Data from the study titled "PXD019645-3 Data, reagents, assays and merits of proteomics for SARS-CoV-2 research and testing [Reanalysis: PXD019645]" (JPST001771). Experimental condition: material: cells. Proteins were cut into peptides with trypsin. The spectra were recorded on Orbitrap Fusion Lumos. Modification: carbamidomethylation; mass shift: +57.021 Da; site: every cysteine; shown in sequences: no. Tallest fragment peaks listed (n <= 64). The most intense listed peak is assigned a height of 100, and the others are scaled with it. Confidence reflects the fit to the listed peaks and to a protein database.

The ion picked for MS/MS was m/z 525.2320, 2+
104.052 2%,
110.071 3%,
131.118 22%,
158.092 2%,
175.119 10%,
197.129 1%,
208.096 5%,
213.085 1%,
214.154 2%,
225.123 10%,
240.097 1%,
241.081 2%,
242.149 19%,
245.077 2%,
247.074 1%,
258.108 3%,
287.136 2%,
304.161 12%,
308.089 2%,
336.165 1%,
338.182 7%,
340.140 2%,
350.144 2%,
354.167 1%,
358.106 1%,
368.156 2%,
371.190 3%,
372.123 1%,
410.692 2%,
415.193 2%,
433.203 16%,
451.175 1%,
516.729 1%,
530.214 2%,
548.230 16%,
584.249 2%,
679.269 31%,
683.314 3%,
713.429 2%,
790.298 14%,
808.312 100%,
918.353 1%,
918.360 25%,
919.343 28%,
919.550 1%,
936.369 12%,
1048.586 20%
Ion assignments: 104.052 = M immonium, 158.092 = y1-NH3, 175.119 = y1, 214.154 = a2, 225.123 = b2-NH3, 240.097 = internal QE-H2O, 242.149 = b2, 245.077 = internal DE, 247.074 = internal MD, 258.108 = internal QE, 287.136 = y2-NH3, 304.161 = y2, 340.140 = y5²⁺, 354.167 = b3-NH3, 371.190 = b3, 415.193 = y3-H2O, 433.203 = y3, 530.214 = y4-H2O, 548.230 = y4, 679.269 = y5, 790.298 = y6-H2O, 808.312 = y6, 918.360 = y7-H2O, 919.343 = y7-NH3, 936.369 = y7
Possible identities:
1. LQEMDEER - 99%
Modifications: none | Molecular formula: C41H68N12O18S | Calculated monoisotopic mass: 1048.4495 Da | Mass error: -0.1 ppm | Share of listed intensity explained: 79% | Bonds covered: 7 of 7 | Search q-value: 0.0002